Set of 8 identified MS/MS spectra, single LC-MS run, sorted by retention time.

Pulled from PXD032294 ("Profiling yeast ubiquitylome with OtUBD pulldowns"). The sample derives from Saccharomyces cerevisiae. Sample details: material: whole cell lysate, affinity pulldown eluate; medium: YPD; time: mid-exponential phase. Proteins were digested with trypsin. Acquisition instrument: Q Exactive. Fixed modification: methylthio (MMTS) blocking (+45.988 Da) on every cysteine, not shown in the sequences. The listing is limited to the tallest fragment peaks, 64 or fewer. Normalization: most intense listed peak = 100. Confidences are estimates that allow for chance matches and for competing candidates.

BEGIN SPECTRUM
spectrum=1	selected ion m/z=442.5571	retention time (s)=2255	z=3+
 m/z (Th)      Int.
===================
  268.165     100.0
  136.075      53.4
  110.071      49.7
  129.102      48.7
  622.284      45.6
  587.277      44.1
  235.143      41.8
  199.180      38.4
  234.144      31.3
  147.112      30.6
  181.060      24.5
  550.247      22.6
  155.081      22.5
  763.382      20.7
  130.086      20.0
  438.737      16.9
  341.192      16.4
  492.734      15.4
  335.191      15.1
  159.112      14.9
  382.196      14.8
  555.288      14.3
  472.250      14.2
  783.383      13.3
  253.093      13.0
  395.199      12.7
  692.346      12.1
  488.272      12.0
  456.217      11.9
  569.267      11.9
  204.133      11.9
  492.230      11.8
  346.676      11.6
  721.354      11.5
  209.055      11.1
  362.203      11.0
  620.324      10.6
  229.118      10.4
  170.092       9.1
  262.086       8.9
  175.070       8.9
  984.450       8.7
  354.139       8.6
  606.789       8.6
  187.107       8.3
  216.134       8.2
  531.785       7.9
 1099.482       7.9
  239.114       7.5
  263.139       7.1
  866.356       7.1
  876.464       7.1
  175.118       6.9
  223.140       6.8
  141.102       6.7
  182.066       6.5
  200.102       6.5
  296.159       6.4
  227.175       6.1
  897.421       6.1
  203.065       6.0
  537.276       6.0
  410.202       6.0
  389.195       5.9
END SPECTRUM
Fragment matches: 147.112 (y(1)); 234.144 (y(2)); 492.230 (y(4)); 620.324 (y(5)); 783.383 (y(6)); 897.421 (y(7)); 492.734 (y(8)(2+)); 1099.482 (y(9)); 550.247 (y(9)(2+)); 606.789 (y(10)(2+)); 227.175 (b(2)); 129.102 (y(1)-18); 130.086 (y(1)-17); 216.134 (y(2)-18); 199.180 (a(2)); 136.075 (imm(Y))
Assignment: IIDSNYKEESK (0.99)
Mods: none
Calculated mass: 1324.6511 Da
Matched intensity: 31%

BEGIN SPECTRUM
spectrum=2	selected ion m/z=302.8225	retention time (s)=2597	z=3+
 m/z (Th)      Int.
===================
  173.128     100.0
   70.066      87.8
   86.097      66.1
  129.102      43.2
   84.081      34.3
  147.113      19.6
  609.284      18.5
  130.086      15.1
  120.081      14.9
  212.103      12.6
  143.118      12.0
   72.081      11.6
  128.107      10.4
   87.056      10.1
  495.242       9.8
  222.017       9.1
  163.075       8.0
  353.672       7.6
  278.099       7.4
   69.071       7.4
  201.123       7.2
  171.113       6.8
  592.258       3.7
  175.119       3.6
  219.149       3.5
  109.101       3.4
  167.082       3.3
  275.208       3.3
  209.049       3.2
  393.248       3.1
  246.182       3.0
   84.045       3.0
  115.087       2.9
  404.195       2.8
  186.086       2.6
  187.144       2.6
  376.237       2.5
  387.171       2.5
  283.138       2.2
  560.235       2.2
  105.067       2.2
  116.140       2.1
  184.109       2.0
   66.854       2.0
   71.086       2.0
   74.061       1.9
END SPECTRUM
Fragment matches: 147.113 (y(1)); 74.061 (y(1)(2+)); 275.208 (y(2)); 495.242 (y(4)); 609.284 (y(5)); 353.672 (y(6)(2+)); 201.123 (b(2)); 129.102 (y(1)-18); 130.086 (y(1)-17); 592.258 (y(5)-17); 173.128 (a(2)); 184.109 (internal PN-28); 186.086 (internal NA); 212.103 (internal PN); 278.099 (internal CK); 283.138 (internal PNA); 560.235 (internal PNACK); 70.066 (imm(P)); 84.081 (imm(K-17)); 86.097 (imm(L/I)); 87.056 (imm(N))
Assignment: SIPNACKK (0.98)
Mods: only the fixed ones
Calculated mass: 905.4463 Da
Matched intensity: 78%

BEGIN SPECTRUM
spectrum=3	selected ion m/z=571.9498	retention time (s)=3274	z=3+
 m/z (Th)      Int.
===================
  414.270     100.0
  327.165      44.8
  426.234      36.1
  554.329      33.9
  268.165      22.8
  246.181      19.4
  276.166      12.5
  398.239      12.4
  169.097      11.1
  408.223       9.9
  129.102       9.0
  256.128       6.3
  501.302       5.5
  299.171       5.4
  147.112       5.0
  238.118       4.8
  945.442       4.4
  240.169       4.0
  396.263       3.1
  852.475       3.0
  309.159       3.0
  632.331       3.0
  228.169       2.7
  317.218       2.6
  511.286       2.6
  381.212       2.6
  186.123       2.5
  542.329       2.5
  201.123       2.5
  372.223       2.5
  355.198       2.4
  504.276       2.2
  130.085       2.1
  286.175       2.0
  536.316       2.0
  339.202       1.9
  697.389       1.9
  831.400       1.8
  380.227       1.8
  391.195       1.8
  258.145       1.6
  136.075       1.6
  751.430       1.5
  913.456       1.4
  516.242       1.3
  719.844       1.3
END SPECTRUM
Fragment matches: 276.166 (y(2)); 391.195 (y(3)); 504.276 (y(4)); 632.331 (y(5)); 516.242 (b(4)); 831.400 (b(7)); 945.442 (b(8)); 719.844 (b(12)(2+))
Assignment: TREEMLANHQLDTR (0.90)
Mods: none
Calculated mass: 1712.8264 Da
Matched intensity: 7%

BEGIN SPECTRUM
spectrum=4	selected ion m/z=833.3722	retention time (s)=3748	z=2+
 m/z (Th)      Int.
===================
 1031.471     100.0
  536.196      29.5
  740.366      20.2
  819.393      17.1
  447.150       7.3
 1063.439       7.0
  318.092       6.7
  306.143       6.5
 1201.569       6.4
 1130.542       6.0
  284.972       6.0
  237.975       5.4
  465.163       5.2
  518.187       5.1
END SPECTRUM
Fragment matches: 819.393 (y(7)); 1031.471 (y(9)); 1130.542 (y(10)); 1201.569 (y(11)); 318.092 (b(3)); 465.163 (b(4)); 536.196 (b(5)); 447.150 (b(4)-18); 518.187 (b(5)-18); 306.143 (internal SFA)
Assignment: DDSFAVPDGKDENTR (0.90)
Mods: none
Calculated mass: 1664.7278 Da
Matched intensity: 83%

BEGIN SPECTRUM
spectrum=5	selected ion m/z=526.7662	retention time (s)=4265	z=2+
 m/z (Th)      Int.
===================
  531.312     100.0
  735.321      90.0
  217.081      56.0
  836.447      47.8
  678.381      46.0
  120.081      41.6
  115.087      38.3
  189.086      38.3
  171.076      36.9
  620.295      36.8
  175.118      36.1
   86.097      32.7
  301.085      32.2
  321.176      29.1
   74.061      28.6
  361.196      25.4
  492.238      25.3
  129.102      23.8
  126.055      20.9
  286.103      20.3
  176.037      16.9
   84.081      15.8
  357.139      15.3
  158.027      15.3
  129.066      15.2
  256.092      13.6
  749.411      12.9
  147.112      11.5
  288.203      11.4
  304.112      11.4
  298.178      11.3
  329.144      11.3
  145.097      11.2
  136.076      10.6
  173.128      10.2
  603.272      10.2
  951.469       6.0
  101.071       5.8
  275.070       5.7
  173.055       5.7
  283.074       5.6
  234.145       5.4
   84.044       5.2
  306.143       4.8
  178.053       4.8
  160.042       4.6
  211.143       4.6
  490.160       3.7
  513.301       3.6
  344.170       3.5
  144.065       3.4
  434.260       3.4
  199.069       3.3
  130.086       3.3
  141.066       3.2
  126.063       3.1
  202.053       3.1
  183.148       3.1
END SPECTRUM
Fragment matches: 147.112 (y(1)); 234.145 (y(2)); 321.176 (y(3)); 434.260 (y(4)); 531.312 (y(5)); 678.381 (y(6)); 749.411 (y(7)); 836.447 (y(8)); 951.469 (y(9)); 217.081 (b(2)); 304.112 (b(3)); 129.102 (y(1)-18); 130.086 (y(1)-17); 513.301 (y(5)-18); 199.069 (b(2)-18); 286.103 (b(3)-18); 357.139 (b(4)-18); 74.061 (a(1)); 189.086 (a(2)); 183.148 (internal PL-28); 211.143 (internal PL); 298.178 (internal PLS); 306.143 (internal SAF); 84.081 (imm(K-17)); 86.097 (imm(L/I)); 120.081 (imm(F))
Assignment: TDSAFPLSSK (0.99)
Mods: none
Calculated mass: 1051.5186 Da
Matched intensity: 52%

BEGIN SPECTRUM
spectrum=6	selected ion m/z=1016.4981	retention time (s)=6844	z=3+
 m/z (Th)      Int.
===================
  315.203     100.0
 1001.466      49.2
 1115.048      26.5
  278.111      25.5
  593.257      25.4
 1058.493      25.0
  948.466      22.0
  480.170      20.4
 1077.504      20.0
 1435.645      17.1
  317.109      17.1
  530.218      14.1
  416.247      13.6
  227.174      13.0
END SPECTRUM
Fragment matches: 315.203 (y(3)); 416.247 (y(4)); 948.466 (y(10)); 1077.504 (y(11)); 1435.645 (y(14)); 1001.466 (y(19)(2+)); 1058.493 (y(20)(2+)); 1115.048 (y(21)(2+)); 278.111 (b(2)); 480.170 (b(4)); 593.257 (b(5)); 227.174 (internal IL); 317.109 (internal NSD)
Assignment: YNSDILLINPNLNKNDEEGSESATTPAK (0.90)
Mods: none
Calculated mass: 3046.4731 Da
Matched intensity: 96%

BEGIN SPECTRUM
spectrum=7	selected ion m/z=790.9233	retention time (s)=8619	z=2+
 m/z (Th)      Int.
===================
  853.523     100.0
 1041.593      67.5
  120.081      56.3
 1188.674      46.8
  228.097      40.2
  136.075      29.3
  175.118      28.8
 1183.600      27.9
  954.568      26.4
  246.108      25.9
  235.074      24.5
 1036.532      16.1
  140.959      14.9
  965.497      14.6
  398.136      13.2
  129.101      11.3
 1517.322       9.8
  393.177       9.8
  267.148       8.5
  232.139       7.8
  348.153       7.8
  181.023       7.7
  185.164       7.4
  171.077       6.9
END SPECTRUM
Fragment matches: 175.118 (y(1)); 853.523 (y(7)); 954.568 (y(8)); 1041.593 (y(9)); 1188.674 (y(10)); 246.108 (b(3)); 393.177 (b(4)); 228.097 (b(3)-18); 120.081 (imm(F))
Assignment: SSAFFSTPIQLVQR (0.90)
Mods: none
Calculated mass: 1579.8358 Da
Matched intensity: 66%

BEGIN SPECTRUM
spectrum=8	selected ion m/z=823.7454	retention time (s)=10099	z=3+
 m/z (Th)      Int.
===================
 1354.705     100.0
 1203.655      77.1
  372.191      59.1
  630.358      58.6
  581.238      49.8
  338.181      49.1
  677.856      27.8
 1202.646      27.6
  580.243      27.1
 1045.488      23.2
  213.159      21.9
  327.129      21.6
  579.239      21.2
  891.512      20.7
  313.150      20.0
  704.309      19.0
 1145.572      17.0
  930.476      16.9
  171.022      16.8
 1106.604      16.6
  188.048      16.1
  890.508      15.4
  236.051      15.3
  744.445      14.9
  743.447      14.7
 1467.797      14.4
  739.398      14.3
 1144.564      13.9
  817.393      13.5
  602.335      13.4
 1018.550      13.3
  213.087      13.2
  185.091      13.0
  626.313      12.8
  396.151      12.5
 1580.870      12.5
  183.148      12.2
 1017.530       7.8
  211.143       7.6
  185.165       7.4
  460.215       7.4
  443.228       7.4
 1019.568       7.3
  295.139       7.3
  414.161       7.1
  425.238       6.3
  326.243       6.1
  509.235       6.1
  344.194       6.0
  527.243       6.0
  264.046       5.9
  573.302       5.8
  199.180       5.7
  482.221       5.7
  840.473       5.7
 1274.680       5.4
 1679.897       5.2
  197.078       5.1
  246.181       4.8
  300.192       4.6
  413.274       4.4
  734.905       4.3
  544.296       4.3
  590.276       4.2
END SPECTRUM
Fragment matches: 338.181 (y(2)); 704.309 (y(5)); 817.393 (y(6)); 930.476 (y(7)); 1144.564 (y(9)); 1354.705 (y(11)); 677.856 (y(11)(2+)); 1467.797 (y(12)); 1580.870 (y(13)); 840.473 (y(14)(2+)); 264.046 (b(2)); 236.051 (a(2)); 300.192 (internal SIV); 326.243 (internal IVL); 327.129 (internal PDN); 413.274 (internal SIVL); 414.161 (internal PDNS); 425.238 (internal PIVD); 527.243 (internal PDNSI); 626.313 (internal PDNSIV); 1145.572 (y(9) 13C)
Assignment: NCPDNSIVLLPIVDLLNHDYR (0.99)
Mods: only the fixed ones
Calculated mass: 2468.2192 Da
Matched intensity: 35%